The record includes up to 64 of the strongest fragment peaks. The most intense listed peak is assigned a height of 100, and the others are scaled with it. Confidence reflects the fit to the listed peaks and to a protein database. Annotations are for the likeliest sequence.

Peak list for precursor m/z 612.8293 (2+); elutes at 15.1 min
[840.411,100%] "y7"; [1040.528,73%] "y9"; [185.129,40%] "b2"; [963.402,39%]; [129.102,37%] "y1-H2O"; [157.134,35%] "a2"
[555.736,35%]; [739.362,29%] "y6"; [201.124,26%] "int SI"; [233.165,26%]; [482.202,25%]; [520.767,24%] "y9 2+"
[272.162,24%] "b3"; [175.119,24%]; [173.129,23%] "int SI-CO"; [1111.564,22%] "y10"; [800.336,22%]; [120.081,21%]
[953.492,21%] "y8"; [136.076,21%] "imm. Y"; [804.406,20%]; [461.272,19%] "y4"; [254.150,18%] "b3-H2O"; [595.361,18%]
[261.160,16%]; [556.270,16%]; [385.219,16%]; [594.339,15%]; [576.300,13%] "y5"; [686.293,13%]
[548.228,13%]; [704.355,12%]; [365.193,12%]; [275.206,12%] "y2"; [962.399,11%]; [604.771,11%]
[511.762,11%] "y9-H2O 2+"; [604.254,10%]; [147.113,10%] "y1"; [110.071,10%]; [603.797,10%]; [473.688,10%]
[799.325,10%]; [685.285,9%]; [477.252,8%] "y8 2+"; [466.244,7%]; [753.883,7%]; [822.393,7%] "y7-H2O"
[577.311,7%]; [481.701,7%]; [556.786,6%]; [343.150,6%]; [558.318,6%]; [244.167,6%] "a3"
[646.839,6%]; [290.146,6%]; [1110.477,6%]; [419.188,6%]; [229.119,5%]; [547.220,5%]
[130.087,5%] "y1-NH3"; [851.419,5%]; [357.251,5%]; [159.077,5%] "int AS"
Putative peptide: LASITYDGEKK - 99%
Chemical formula: C54H89N13O19; Intensity explained: 53%; Bond coverage: 9 of 10; Protein match: DNA polymerase III subunit gamma/tau (dnaX, F0RIP5); Position in protein: 346-356; Measured neutral mass: 1223.644 Da; Residues the ladder does not order: G8-E9

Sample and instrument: Species listed for the study: Cellulophaga lytica and Pseudosulfitobacter pseudonitzschiae. Sample details: material: cells from agar colonies; medium: RMAR agar (1.2% agar). For digestion, trypsin was used. Instrument: Orbitrap Exploris 480, HCD.